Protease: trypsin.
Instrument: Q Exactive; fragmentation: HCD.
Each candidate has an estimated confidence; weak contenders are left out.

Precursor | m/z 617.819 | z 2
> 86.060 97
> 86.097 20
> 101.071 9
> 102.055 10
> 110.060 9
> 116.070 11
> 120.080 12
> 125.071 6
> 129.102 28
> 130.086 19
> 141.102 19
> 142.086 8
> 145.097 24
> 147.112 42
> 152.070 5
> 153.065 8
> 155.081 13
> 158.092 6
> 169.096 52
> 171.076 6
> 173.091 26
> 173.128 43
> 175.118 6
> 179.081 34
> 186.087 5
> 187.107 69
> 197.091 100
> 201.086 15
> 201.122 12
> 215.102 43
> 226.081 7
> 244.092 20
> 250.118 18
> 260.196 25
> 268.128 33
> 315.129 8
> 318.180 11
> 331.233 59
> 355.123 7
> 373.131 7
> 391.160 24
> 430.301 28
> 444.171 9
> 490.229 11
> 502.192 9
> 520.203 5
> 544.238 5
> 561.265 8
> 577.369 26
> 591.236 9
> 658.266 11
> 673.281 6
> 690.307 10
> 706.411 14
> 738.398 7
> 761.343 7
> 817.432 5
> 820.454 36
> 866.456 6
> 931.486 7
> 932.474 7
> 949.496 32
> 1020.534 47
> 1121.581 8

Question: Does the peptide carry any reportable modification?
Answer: Yes, the peptide has acetylation on the N-terminus.

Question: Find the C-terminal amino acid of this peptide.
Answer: K, lysine.

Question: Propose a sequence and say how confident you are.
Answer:
- [Acetyl]-ATAENEFVALK 0.85

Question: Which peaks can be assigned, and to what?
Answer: 147.112 y1, 260.196 y2, 331.233 y3, 430.301 y4, 577.369 y5, 706.411 y6, 820.454 y7, 949.496 y8, 1020.534 y9, 1121.581 y10, 215.102 b2, 658.266 b6, 129.102 y1-18, 130.086 y1-17, 931.486 y8-18, 932.474 y8-17, 197.091 b2-18, 268.128 b3-18, 86.060 a1, 187.107 a2, 145.097 internal TA-28, 155.081 internal TA-18, 173.091 internal TA, 201.086 internal AE, 226.081 internal EN-18, 244.092 internal EN, 315.129 internal AEN, 318.180 internal FVA, 355.123 internal ENE-18, 373.131 internal ENE, 391.160 internal NEF, 444.171 internal AENE, 490.229 internal NEFV, 520.203 internal ENEF, 86.097 imm L/I, 102.055 imm E, 120.080 imm F

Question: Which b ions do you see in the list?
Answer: b2 and b6.

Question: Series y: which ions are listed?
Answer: y1, y2, y3, y4, y5, y6, y7, y8, y9 and y10.

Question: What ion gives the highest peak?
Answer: At m/z 197.091: b2-18, corresponding to the first 2 residues (AT), charge 1+ after loss of water.

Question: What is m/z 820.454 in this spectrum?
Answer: For m/z 820.454, the assignment is y7: the last 7 residues (NEFVALK), charge 1+.